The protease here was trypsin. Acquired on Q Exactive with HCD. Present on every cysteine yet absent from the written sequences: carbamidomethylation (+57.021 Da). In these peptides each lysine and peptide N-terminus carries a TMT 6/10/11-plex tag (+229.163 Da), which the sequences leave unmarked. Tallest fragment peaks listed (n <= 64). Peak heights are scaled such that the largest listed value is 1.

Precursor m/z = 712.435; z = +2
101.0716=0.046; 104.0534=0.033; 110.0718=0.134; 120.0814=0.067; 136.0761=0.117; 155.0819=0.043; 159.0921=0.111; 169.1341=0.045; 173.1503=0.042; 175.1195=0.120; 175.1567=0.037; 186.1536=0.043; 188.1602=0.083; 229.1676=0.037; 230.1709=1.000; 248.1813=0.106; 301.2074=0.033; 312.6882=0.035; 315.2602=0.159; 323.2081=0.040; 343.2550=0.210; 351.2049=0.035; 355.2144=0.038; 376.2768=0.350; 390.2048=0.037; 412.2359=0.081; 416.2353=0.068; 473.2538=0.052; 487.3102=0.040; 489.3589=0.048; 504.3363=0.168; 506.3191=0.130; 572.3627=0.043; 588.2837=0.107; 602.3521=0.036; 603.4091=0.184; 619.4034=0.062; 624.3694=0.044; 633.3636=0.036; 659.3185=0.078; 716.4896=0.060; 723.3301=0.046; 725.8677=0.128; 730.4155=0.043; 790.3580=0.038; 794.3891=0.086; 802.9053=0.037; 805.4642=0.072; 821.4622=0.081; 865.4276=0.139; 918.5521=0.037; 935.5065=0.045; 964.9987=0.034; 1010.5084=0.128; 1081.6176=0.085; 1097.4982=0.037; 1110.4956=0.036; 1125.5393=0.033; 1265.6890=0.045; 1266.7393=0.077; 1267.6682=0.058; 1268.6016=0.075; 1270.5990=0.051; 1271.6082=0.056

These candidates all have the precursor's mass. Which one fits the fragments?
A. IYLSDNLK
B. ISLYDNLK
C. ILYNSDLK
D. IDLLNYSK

A

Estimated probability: 0.99
Ions assigned: 230.1709 intact tag; 376.2768 y(1); 343.2550 b(1); 603.4091 y(3); 315.2602 a(1); 506.3191 b(2); 136.0761 immonium Y; 1081.6176 y(7); 821.4622 b(5); 805.4642 y(5); 619.4034 b(3); 489.3589 y(2); 935.5065 b(6); 918.5521 y(6); 351.2049 y(4)-17(2+)
Likely also present: ADGSYAAWLSR/2 at m/z 713.37, with 175.1195 y(1); 416.2353 b(2); 473.2538 b(3); 794.3891 b(6); 865.4276 b(7); 1010.5084 y(9); 1125.5393 y(10)